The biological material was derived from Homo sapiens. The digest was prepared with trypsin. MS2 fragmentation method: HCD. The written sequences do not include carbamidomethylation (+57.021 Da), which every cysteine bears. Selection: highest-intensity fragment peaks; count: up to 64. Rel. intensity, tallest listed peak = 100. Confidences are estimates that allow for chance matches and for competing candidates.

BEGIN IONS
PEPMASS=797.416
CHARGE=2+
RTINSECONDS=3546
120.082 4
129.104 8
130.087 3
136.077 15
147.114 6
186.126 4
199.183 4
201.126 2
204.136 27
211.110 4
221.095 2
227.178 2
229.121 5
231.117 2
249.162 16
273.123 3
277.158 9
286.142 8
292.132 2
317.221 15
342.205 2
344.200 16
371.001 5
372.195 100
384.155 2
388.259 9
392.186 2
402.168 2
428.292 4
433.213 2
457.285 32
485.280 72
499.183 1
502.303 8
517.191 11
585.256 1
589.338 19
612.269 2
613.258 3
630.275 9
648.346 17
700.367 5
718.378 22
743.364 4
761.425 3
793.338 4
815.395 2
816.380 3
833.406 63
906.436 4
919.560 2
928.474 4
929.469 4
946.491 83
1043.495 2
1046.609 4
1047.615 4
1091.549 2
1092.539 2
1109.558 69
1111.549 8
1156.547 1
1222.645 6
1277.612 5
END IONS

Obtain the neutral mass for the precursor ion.
Take the m/z, subtract 1.00728, multiply what remains by 2, and you get 1592.817 Da.

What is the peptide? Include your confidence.
(pyro)-QFLLYLDESNALGK
Probability: 0.99

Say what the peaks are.
147.114 -> y1, 204.136 -> y2, 317.221 -> y3, 388.259 -> y4, 502.303 -> y5, 589.338 -> y6, 718.378 -> y7, 833.406 -> y8, 946.491 -> y9, 1109.558 -> y10, 1222.645 -> y11, 372.195 -> b3, 485.280 -> b4, 648.346 -> b5, 761.425 -> b6, 1092.539 -> b9, 1277.612 -> b11, 129.104 -> y1-H2O, 130.087 -> y1-NH3, 186.126 -> y2-H2O, 700.367 -> y7-H2O, 815.395 -> y8-H2O, 816.380 -> y8-NH3, 928.474 -> y9-H2O, 929.469 -> y9-NH3, 1091.549 -> y10-H2O, 231.117 -> a2, 344.200 -> a3, 457.285 -> a4, 199.183 -> internal LL-CO, 201.126 -> internal LD-CO, 227.178 -> internal LL, 229.121 -> internal LD, 249.162 -> internal LY-CO, 273.123 -> internal SNA, 277.158 -> internal LY, 392.186 -> internal YLD, 402.168 -> internal ESNA, 120.082 -> imm F, 136.077 -> imm Y

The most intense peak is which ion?
m/z 372.195 is labelled b3, which refers to the first 3 residues (QFL), charge 1+.